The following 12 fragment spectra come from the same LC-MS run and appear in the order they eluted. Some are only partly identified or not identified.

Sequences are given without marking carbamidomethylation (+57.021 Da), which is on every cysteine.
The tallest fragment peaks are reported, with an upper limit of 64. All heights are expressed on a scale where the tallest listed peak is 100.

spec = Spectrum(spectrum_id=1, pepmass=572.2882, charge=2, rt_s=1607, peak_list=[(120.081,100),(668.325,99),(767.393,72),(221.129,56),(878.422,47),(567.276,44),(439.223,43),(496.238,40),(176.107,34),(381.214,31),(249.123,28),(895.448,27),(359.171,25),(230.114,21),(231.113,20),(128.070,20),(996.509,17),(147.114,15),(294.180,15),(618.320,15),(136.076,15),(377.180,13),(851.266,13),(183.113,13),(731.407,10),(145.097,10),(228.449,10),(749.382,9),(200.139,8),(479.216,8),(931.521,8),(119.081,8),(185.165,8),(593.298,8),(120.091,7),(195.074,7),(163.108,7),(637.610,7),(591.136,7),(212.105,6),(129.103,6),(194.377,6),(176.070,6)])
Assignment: FTQVTAN(deam)SFK
Probability: 98%
Also possible: none in contention
Peak annotations: imm. F 120.081; y1-H2O 129.103; y1 147.114; internal TQ-H2O 212.105; a2 221.129; internal TQ 230.114; b2-H2O 231.113; b2 249.123; y2 294.180; b3-H2O 359.171; b3 377.180; y3 381.214; y8-H2O²⁺ 439.223; y4-NH3 479.216; y4 496.238; y5 567.276; y6 668.325; y7-H2O 749.382; y7 767.393; y8-NH3 878.422; y8 895.448; y9 996.509

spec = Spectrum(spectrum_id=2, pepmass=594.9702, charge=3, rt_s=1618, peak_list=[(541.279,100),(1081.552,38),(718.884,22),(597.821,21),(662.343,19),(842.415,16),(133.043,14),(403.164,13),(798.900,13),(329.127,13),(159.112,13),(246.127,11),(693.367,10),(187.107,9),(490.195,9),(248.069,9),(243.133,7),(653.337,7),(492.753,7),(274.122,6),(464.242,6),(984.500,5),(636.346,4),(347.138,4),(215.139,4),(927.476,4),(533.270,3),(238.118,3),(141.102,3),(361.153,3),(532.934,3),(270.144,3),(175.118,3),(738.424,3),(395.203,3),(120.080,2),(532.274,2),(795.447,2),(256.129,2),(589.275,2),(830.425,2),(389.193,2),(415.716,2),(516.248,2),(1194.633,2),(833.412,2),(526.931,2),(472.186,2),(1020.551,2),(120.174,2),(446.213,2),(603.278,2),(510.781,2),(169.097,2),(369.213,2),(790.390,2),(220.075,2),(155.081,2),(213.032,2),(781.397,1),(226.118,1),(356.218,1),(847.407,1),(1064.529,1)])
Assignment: VSCLEIPGPHGP(ox)KGYR
Probability: 75%
Also possible: none of these - 25%
Peak annotations: imm. C(cam) 133.043; internal PG 155.081; a2 159.112; b2-H2O 169.097; y1 175.118; b2 187.107; internal LE-CO 215.139; internal SC-CO 220.075; internal LE 243.133; internal CL-CO 246.127; internal SC 248.069; internal CL 274.122; b3-H2O 329.127; b3 347.138; internal LEI 356.218; internal SCL 361.153; internal PGPH 389.193; y3 395.203; internal CLE 403.164; y7²⁺ 415.716; internal PGPHG 446.213; y8²⁺ 464.242; internal SCLE 490.195; y9²⁺ 492.753; internal CLEI 516.248; y14³⁺ 532.934; y14³⁺ iso1 533.270; y10²⁺ 541.279; y11²⁺ 597.821; y5 636.346; y12-H2O²⁺ 653.337; y12²⁺ 662.343; y6 693.367; y13²⁺ 718.884; b7-H2O 781.397; y14-NH3²⁺ 790.390; y14²⁺ 798.900; y7 830.425; y15-H2O²⁺ 833.412; y15²⁺ 842.415; y8 927.476; y9 984.500; y10-NH3 1064.529; y10 1081.552; y11 1194.633

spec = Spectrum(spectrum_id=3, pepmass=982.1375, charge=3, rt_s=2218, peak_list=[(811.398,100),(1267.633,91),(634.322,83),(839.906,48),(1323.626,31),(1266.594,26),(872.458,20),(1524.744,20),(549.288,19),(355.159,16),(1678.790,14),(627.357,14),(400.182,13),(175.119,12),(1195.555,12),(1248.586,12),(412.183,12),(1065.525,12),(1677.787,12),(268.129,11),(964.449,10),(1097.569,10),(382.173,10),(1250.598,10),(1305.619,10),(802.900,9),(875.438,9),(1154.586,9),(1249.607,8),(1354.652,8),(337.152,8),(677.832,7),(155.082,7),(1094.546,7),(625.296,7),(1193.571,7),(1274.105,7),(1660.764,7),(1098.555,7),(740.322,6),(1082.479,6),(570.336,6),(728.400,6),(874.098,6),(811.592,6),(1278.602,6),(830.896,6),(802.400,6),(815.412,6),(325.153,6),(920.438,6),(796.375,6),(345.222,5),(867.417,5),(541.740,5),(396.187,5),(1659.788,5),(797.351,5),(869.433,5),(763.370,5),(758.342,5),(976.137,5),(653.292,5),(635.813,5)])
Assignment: GPTGSP(ox)GTSGPP(ox)GLAGPP(ox)GSP(ox)GPQGSTGPQGIR
Probability: 70%
Also possible: none of these - 30%
Peak annotations: b2 155.082; y1 175.119; internal GPP(ox) 268.129; internal GPP(ox)G 325.153; y3 345.222; internal SGPP(ox) 355.159; b5-H2O 382.173; internal P(ox)GPQ 396.187; b5 400.182; y11²⁺ 549.288; y5 570.336; y6 627.357; y13²⁺ 634.322; b8-H2O 653.292; y14²⁺ 677.832; y7 728.400; b9-H2O 740.322; b9 758.342; b10-H2O 797.351; y17-H2O²⁺ 802.400; y17-NH3²⁺ 802.900; y17²⁺ 811.398; y18-H2O²⁺ 830.896; y18²⁺ 839.906; y9 872.458; y19²⁺ 875.438; precursor-H2O³⁺ 976.137; y23²⁺ 1065.525; b13 1082.479; y11 1097.569; y12 1154.586; b14 1195.555; b15-H2O 1248.586; y13-H2O 1249.607; y13-NH3 1250.598; b15 1266.594; y13 1267.633; b16-H2O 1305.619; b16 1323.626; y14 1354.652; y16 1524.744; b20-H2O 1659.788; b20 1677.787; y18 1678.790

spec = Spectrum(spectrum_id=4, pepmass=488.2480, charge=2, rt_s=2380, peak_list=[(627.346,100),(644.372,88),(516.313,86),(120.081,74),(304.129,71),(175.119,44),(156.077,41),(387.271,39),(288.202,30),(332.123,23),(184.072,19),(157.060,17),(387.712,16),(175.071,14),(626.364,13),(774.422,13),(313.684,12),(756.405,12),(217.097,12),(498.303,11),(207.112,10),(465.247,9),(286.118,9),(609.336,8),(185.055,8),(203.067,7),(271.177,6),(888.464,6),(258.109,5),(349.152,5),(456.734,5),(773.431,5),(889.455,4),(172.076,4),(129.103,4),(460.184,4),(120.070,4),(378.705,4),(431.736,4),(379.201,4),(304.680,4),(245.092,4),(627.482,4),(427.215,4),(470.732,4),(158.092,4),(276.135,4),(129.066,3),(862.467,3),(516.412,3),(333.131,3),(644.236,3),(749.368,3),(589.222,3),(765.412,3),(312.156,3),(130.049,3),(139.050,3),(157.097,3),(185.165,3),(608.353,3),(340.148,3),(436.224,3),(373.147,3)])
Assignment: no reliable match

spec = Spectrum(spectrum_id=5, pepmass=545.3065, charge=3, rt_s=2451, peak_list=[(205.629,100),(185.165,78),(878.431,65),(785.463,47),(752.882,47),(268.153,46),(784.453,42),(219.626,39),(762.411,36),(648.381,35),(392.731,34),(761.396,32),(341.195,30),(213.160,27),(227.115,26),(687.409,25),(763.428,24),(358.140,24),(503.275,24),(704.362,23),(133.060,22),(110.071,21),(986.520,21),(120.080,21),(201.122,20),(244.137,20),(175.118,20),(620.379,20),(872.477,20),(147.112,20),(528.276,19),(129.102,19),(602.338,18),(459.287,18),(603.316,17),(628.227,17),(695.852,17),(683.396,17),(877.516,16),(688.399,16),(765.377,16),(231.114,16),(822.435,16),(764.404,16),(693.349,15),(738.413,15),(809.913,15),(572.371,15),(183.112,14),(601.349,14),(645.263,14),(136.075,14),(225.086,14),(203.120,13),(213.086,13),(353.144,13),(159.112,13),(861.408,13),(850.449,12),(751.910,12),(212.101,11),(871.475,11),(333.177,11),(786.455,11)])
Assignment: SRPPPINSPDILQAK via the M+1 peak
Probability: 98%
Also possible: none in contention
Peak annotations: y1-H2O 129.102; y1 147.112; y2-NH3 201.122; b4²⁺ 219.626; b2-NH3 227.115; b2 244.137; b5²⁺ 268.153; b3 341.195; y7²⁺ 392.731; y4 459.287; y5 572.371; b6 648.381; y6 687.409; b7 762.411; y7 784.453; y7 iso1 785.463; y8 871.475; y8 iso1 872.477

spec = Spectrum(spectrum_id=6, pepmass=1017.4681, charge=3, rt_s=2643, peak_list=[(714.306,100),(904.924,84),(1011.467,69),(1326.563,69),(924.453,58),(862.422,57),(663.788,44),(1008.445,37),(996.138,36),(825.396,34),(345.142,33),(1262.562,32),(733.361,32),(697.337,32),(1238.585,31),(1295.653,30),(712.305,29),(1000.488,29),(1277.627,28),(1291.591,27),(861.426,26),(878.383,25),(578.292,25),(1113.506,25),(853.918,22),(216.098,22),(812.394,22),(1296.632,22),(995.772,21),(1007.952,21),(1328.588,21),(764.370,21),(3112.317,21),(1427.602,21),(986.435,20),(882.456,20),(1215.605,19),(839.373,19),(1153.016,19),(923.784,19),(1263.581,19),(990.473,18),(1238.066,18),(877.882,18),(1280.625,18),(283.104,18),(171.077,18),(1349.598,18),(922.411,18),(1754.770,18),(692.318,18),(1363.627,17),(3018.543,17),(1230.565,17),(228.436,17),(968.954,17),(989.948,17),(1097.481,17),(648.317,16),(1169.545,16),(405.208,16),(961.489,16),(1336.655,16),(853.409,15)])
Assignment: SQEMVHLVNKEPTETPDQFM(ox)TADETR via the M+1 peak
Probability: 98%
Also possible: none in contention
Peak annotations: b2 216.098; b3 345.142; y3 405.208; b11²⁺ 648.317; y11²⁺ 663.788; y6 692.318; b6 712.305; y12²⁺ 714.306; b7 825.396; y7 839.373; b15-H2O²⁺ 853.409; b15-NH3²⁺ 853.918; b15²⁺ 862.422; y15²⁺ 877.882; y15²⁺ iso1 878.383; b8 924.453; y8 986.435; precursor-NH3³⁺ 1011.467; y20²⁺ 1169.545; y21²⁺ 1238.066; y11-CH4SO 1262.562; b11-H2O 1277.627; b11 1295.653; y11 1326.563; y12 1427.602; y15 1754.770

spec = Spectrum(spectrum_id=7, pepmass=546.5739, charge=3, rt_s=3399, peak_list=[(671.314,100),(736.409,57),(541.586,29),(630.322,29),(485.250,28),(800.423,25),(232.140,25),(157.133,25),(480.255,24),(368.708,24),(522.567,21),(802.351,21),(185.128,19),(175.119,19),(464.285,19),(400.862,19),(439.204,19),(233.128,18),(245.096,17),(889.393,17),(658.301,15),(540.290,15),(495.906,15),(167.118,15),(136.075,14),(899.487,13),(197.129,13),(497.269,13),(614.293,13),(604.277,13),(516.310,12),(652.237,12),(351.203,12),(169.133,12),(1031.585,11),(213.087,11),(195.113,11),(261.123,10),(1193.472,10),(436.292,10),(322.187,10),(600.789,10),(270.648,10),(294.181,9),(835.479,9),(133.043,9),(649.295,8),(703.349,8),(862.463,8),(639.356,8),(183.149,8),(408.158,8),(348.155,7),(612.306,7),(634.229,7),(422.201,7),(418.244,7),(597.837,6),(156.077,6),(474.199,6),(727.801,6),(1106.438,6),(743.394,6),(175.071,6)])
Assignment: LAPYSGCSMGEYFR
Probability: 99%
Also possible: none in contention
Peak annotations: imm. C(cam) 133.043; imm. Y 136.075; a2 157.133; b2-H2O 167.118; y1 175.119; b2 185.128; y2 322.187; internal PYS 348.155; y3 485.250; y4 614.293; internal PYSGCS 652.237; y5 671.314; y6 802.351; y7 889.393; y9 1106.438; y10 1193.472

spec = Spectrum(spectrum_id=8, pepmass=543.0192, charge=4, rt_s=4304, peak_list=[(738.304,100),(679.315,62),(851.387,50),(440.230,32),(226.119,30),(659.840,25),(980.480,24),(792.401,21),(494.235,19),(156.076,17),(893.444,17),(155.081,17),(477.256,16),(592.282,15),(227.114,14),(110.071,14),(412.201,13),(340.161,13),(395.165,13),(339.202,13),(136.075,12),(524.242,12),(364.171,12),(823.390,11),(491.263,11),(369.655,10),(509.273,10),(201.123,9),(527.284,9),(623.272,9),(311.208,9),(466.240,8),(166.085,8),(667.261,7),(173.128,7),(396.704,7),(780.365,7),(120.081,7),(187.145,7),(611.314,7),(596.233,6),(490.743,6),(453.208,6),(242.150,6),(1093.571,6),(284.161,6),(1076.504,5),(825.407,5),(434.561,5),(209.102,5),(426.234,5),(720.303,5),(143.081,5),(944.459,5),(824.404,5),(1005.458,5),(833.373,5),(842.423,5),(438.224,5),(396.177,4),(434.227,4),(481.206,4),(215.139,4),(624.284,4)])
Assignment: AADHVEDLPGALSTLSDLHAH
Probability: 99%
Also possible: none in contention
Peak annotations: imm. H 110.071; b2 143.081; internal PG 155.081; y1 156.076; internal LS-CO 173.128; internal TL-CO 187.145; internal LS 201.123; y2-H2O 209.102; internal TL 215.139; internal PGA 226.119; y2 227.114; internal GAL 242.150; internal LPGA 339.202; y6²⁺ 340.161; y3 364.171; b7²⁺ 369.655; b4 395.165; y7²⁺ 396.704; internal PGALS 426.234; y8-H2O²⁺ 438.224; y13³⁺ 440.230; internal SDLH 453.208; a5 466.240; y4 477.256; internal DHVE 481.206; y9²⁺ 490.743; b5 494.235; internal PGALST 527.284; y5 592.282; y12²⁺ 611.314; b6 623.272; y13²⁺ 659.840; y6 679.315; b7-H2O 720.303; b7 738.304; y7 792.401; a8 823.390; b8-H2O 833.373; b8 851.387; y8 893.444; y9 980.480; b10 1005.458; b11 1076.504; y10 1093.571

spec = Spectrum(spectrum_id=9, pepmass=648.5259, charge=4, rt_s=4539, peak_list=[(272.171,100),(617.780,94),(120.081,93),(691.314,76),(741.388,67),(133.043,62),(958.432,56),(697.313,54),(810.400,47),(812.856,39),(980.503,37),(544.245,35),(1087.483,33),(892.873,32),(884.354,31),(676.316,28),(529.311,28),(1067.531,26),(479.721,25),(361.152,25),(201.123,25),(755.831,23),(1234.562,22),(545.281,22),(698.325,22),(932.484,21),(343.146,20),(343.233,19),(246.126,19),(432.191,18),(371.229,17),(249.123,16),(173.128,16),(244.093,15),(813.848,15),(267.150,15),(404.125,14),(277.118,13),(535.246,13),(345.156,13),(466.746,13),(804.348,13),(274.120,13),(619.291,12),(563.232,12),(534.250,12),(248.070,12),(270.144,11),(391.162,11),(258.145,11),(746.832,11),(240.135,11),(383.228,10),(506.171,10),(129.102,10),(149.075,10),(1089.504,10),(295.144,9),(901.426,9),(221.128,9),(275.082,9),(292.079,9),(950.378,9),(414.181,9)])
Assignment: LSCIAMMCNEFFEGCPDKEPR
Probability: 99%
Also possible: none in contention
Peak annotations: imm. F 120.081; imm. C(cam) 133.043; a2 173.128; b2 201.123; internal KE-H2O 240.135; internal NE 244.093; internal CI-CO 246.126; internal SC 248.070; internal EF-CO 249.123; internal KE 258.145; internal FF-CO 267.150; y2 272.171; internal CI 274.120; internal CN 275.082; internal EF 277.118; internal MC 292.079; internal FF 295.144; b3-H2O 343.146; internal CIA 345.156; b3 361.152; internal NEF 391.162; internal CNE 404.125; internal SCIA 432.191; y8²⁺ 479.721; y4 529.311; y9-H2O²⁺ 535.246; y9²⁺ 544.245; b5 545.281; y10²⁺ 617.780; b6 676.316; y11²⁺ 691.314; y6 741.388; y12-H2O²⁺ 746.832; y12²⁺ 755.831; y13-NH3²⁺ 804.348; y13²⁺ 812.856; y14-NH3²⁺ 884.354; y14²⁺ 892.873; y7 901.426; y8 958.432; y9 1087.483; y10 1234.562

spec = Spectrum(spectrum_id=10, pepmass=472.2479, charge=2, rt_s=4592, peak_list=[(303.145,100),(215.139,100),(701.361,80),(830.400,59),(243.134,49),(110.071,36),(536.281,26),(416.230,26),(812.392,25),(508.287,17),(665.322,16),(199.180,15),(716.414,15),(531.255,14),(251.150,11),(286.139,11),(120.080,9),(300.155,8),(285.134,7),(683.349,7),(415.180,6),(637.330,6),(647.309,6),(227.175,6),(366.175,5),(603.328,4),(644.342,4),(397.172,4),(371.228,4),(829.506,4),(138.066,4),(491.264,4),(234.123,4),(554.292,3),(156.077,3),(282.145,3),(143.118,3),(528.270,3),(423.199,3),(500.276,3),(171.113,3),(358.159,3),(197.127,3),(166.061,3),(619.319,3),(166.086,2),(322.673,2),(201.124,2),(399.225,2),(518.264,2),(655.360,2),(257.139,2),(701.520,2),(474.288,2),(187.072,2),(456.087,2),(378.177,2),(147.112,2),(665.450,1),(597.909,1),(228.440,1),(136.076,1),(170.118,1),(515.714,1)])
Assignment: IEGLDIHF
Probability: 99%
Also possible: none in contention
Peak annotations: imm. H 110.071; imm. F 120.080; internal GL-CO 143.118; y1 166.086; internal GL 171.113; internal EG 187.072; a2 215.139; b2 243.134; internal IH 251.150; b3-H2O 282.145; y2-H2O 285.134; internal GLD 286.139; b3 300.155; y2 303.145; y5²⁺ 322.673; internal DIH 366.175; internal GLDI 399.225; internal EGLD 415.180; y3 416.230; b5 528.270; y4 531.255; y5 644.342; y6-H2O 683.349; y6 701.361; y7-H2O 812.392; y7 830.400

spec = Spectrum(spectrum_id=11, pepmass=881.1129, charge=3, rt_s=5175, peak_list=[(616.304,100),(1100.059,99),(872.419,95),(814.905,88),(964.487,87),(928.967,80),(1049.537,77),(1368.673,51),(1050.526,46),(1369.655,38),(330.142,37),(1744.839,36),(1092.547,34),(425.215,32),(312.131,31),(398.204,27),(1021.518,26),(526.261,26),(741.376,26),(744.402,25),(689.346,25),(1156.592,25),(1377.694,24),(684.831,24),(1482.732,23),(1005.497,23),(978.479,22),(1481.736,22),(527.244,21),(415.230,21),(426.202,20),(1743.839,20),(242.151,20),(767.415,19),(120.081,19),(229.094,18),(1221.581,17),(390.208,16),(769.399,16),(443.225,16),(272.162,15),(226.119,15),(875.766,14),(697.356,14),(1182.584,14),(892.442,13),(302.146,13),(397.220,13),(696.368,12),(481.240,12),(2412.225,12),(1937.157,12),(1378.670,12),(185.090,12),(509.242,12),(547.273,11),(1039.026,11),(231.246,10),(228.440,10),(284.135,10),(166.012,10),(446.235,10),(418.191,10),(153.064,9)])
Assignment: GGNTLTGLALN(deam)FIFENSFKPEAGSR
Probability: 99%
Also possible: none in contention
Peak annotations: imm. F 120.081; b3 229.094; internal GLA 242.151; internal LTG 272.162; y3-NH3 302.146; b4-H2O 312.131; b4 330.142; y4 390.208; a5 415.230; b5-H2O 425.215; b5-NH3 426.202; b5 443.225; y8²⁺ 446.235; y9-NH3²⁺ 481.240; b6-H2O 526.261; b6-NH3 527.244; y6 616.304; y12²⁺ 684.831; b8-H2O 696.368; b8-NH3 697.356; y13²⁺ 741.376; y7 744.402; b9-H2O 767.415; y14²⁺ 814.905; y15²⁺ 872.419; y16²⁺ 928.967; y17²⁺ 964.487; y19²⁺ 1049.537; y10 1092.547; y20²⁺ 1100.059; y21²⁺ 1156.592; y11 1221.581; y12 1368.673; y13 1481.736; y13 iso1 1482.732; y15 1743.839; y15 iso1 1744.839

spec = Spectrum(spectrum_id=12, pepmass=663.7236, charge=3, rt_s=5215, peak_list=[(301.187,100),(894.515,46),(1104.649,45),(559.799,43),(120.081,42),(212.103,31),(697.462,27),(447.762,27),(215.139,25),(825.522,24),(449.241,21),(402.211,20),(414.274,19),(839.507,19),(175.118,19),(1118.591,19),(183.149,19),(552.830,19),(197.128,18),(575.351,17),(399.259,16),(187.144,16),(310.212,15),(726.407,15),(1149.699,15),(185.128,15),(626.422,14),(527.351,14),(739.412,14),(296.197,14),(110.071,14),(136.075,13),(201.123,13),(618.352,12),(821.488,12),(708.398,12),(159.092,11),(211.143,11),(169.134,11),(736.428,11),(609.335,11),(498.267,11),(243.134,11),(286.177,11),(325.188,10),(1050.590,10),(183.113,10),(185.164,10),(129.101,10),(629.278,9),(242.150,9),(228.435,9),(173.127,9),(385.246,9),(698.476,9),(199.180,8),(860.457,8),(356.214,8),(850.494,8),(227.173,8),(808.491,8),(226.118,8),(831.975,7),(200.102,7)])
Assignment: ITIALLEMPLPVTHSVVR
Probability: 90%
Also possible: none in contention
Peak annotations: imm. H 110.071; y1 175.118; a2 187.144; b2-H2O 197.128; b2 215.139; internal TIA 286.177; b3-H2O 310.212; b4 399.259; y8²⁺ 447.762; y10²⁺ 552.830; y11-H2O²⁺ 609.335; y11²⁺ 618.352; y13²⁺ 739.412; y8 894.515; y10 1104.649

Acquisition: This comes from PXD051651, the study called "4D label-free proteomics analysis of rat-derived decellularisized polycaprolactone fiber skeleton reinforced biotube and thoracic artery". Sample origin: Rattus norvegicus. Decellularized scaffolds trypsin-digested; peptides separated on EASY-nLC 1000 nano-UHPLC, NSI ionization, analysed label-free (4D) on Orbitrap Exploris 480. Sample conditions: material: decellularized polycaprolactone fiber reinforced biotube. Proteins were proteolysed with trypsin. Fragmentation type: HCD.